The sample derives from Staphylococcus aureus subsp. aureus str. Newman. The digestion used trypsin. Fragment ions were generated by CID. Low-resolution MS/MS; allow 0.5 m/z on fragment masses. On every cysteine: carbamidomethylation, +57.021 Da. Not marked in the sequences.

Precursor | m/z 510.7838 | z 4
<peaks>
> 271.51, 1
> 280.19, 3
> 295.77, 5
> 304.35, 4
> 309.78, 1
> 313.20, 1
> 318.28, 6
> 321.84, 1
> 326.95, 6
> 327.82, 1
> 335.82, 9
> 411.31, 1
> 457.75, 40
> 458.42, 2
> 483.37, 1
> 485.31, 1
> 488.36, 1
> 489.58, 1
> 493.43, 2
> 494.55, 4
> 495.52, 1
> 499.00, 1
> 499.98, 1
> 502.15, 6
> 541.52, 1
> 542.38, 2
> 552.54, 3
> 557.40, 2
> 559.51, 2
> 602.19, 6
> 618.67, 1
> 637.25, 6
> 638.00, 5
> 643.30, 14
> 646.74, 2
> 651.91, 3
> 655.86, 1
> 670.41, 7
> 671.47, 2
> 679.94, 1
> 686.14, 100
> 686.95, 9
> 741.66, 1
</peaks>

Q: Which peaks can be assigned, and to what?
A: 552.54 (y9++), 686.14 (y12++ +PAV), 457.75 (y12+++), 643.30 (y17+++), 670.41 (b6+), 335.82 (b6++), 671.47 (b6+ isotope)

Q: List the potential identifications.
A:
1. IKNEGQPAVDAWLETLKK (99%)